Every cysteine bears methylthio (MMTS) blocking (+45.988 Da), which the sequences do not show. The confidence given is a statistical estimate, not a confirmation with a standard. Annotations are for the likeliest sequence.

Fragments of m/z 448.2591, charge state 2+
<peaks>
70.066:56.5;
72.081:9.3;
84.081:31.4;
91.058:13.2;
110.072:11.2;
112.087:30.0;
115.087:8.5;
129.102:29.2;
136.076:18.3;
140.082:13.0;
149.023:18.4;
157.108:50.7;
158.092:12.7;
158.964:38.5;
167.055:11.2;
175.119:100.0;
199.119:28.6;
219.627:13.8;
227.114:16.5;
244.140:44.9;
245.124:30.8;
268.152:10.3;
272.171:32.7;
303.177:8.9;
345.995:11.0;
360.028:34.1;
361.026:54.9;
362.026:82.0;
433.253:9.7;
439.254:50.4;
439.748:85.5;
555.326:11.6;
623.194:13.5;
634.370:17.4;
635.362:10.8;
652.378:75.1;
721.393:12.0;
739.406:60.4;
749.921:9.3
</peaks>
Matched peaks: 70.066 = immonium P | 72.081 = immonium V | 112.087 = immonium R-NH3 | 157.108 = y1-H2O | 158.092 = y1-NH3 | 175.119 = y1 | 219.627 = b4^2 | 227.114 = b2-NH3 | 244.140 = b2 | 245.124 = y2-NH3 | 268.152 = b5^2 | 439.254 = precursor-H2O^2 | 439.748 = precursor-NH3^2 | 555.326 = y5 | 634.370 = b6 | 652.378 = y6 | 721.393 = b7 | 739.406 = y7
Possible identities:
1) RSPPPVSR, probability 99%
Mods: none | Molecular formula: C38H66N14O11 | Calculated monoisotopic mass: 894.5035 Da | Explained intensity: 58% | Bond coverage: 7 of 7 | Source protein: Protein PAL1 (PAL1, Q05518) | Position in protein: 120-127 | Protein's organism: Saccharomyces cerevisiae | Order not fixed by the main ion series: none

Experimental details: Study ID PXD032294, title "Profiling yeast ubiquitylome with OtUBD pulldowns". Derived from Saccharomyces cerevisiae. Recorded for this sample: material: whole cell lysate, affinity pulldown eluate; medium: YPD; time: mid-exponential phase. Digest: trypsin. Data acquired on Q Exactive.